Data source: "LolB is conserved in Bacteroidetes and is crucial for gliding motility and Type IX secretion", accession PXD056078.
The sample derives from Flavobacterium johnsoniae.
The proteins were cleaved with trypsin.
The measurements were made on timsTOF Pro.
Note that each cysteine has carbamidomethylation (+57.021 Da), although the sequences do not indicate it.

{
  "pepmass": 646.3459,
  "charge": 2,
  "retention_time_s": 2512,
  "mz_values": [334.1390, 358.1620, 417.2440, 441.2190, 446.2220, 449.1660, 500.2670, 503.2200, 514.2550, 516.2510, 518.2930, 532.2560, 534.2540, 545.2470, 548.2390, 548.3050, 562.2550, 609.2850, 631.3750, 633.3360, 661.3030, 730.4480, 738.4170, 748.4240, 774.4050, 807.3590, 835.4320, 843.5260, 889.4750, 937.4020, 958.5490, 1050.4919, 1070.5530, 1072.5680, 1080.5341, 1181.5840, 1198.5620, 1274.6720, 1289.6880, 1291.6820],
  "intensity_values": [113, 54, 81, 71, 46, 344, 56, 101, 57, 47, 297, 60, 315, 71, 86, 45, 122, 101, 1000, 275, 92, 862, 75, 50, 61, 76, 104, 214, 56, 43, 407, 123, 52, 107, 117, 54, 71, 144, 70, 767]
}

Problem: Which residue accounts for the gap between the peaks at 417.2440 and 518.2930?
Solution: The match is threonine (T): gap 101.0490, residue mass 101.0477.

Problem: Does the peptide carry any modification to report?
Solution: No.

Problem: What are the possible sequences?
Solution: FGEDIVITEIR (99%)

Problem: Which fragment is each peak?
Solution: 631.3750 = y5; 730.4480 = y6; 1291.6820 = precursor; 958.5490 = y8; 449.1660 = b4; 534.2540 = a5; 518.2930 = y4; 843.5260 = y7; 562.2550 = b5; 334.1390 = b3; 417.2440 = y3; 774.4050 = b7; 358.1620 = int EDI

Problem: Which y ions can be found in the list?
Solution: y3, y4, y5, y6, y7 and y8.